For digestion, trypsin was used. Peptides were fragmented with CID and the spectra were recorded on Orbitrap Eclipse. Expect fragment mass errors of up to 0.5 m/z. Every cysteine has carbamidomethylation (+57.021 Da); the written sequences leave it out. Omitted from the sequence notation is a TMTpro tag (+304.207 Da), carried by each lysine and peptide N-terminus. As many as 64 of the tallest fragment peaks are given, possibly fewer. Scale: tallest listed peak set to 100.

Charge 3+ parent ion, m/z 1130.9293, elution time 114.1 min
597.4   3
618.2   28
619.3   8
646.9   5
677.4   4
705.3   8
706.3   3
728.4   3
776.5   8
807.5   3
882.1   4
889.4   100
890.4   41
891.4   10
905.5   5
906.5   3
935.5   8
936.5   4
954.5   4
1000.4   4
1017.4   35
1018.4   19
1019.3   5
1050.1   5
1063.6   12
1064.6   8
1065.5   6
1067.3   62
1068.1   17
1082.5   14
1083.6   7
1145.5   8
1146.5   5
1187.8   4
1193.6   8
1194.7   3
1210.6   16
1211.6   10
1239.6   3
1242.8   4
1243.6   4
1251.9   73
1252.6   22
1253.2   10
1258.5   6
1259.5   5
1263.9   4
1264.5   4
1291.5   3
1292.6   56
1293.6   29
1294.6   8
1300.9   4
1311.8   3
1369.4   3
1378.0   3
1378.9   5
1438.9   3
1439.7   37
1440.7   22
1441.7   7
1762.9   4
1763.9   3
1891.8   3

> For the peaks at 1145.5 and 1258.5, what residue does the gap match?
Gap 113.0: leucine or isoleucine (L/I), residue mass 113.1.

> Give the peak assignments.
889.4 [y8], 1251.9 [b20 2+], 1067.3 [b17 2+], 1292.6 [b10], 890.4 [y8 isotope], 1439.7 [b11], 1017.4 [y9], 1293.6 [b10 isotope], 618.2 [y5], 1440.7 [b11 isotope], 1018.4 [y9 isotope], 1193.6 [b9], 1145.5 [y10], 776.5 [b5], 705.3 [y6], 619.3 [y5 isotope], 1258.5 [y11], 1146.5 [y10 isotope], 905.5 [b6], 1050.1 [y18 2+], 1259.5 [y11 isotope], 1242.8 [b20-H2O 2+], 1187.8 [b19 2+], 1762.9 [b14], 677.4 [b4], 882.1 [b14 2+], 1000.4 [y9-NH3], 1194.7 [b9 isotope], 1763.9 [b14 isotope], 706.3 [y6 isotope], 906.5 [b6 isotope]

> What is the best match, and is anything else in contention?
TSLAVECGAVFPLLEQLLQQPSSPSCVR
How sure: 99%

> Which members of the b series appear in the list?
b4, b5, b6, b9, b10, b11, b14, b17, b19 and b20.

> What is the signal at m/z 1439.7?
The ion b11 accounts for m/z 1439.7: the first 11 residues (TSLAVECGAVF), charge 1+.

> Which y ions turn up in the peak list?
y5, y6, y8, y9, y10, y11 and y18.